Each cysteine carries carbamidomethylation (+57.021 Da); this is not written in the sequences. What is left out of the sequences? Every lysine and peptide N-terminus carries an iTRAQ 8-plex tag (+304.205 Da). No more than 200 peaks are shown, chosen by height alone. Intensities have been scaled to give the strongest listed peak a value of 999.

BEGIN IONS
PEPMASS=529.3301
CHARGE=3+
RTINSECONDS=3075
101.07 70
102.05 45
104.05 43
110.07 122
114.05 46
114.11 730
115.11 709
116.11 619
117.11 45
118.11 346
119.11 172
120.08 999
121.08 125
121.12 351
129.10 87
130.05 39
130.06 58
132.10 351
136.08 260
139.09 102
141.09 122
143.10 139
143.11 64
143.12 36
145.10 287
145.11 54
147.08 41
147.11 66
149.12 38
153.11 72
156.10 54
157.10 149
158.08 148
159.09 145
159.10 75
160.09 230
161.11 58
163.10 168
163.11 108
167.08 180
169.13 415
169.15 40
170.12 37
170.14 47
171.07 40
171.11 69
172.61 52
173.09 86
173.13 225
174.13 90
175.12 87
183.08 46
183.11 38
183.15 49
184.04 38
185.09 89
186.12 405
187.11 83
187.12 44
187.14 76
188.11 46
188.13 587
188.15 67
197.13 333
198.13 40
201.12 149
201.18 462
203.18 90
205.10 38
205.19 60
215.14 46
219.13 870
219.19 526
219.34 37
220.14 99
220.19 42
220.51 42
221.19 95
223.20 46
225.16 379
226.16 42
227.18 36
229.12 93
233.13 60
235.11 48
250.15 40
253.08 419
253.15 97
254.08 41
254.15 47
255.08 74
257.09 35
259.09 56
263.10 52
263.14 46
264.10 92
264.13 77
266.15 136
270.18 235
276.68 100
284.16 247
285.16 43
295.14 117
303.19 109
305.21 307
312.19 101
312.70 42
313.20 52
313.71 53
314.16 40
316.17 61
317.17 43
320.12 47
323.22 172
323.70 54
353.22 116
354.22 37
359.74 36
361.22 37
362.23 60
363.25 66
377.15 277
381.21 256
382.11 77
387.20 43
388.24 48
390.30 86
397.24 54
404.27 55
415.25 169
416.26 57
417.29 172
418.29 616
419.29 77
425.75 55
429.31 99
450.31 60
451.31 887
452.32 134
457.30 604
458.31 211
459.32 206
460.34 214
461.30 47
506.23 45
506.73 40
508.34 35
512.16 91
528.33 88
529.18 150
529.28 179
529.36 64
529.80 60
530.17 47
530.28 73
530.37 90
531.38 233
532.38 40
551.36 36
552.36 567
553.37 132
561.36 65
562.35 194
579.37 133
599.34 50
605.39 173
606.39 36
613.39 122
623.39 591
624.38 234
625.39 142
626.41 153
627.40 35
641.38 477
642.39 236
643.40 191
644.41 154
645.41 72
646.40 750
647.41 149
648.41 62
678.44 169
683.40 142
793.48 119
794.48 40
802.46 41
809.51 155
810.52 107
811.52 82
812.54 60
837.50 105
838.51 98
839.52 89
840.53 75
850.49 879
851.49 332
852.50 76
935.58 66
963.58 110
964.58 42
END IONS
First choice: LIDFGLATK
Conf.: 0.99
PTMs: only the fixed ones
Formula: C60[13C]14H124N16[15N]2O19
Calculated monoisotopic mass: 1584.9701 Da
Precursor error: -1.0 ppm
Explained intensity: 30%
Bonds covered: 7 of 8
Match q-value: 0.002
Source protein: Projectin (C7M84_009915, A0A423T5K0)
Protein positions: 70-78
Organism: Penaeus vannamei
Observed mass: 1584.968 Da
Residues whose order the peaks leave open: F4-G5
Ion assignments:
- 114.11: reporter
- 115.11: reporter
- 116.11: reporter
- 117.11: reporter
- 118.11: reporter
- 119.11: reporter
- 121.12: reporter
- 276.68: y2^2
- 303.19: y3-H2O^2
- 305.21: cleaved tag
- 320.12: internal-DFG
- 359.74: y4-H2O^2
- 390.30: a1
- 418.29: b1
- 419.29: b1+i
- 451.31: y1
- 452.32: y1+i
- 531.38: b2
- 532.38: b2+i
- 552.36: y2
- 553.37: y2+i
- 605.39: y3-H2O
- 606.39: y3-H2O+i
- 646.40: b3
- 647.41: b3+i
- 648.41: b3+2i
- 793.48: precursor^2
- 850.49: b5
- 851.49: b5+i
- 852.50: b5+2i
- 935.58: a6
- 963.58: b6

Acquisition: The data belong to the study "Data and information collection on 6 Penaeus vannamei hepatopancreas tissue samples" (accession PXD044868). The sample material stems from Penaeus vannamei. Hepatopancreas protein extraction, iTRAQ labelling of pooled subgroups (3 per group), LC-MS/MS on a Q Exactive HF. Digestion: trypsin. Tandem mass spectra were obtained on Q Exactive HF.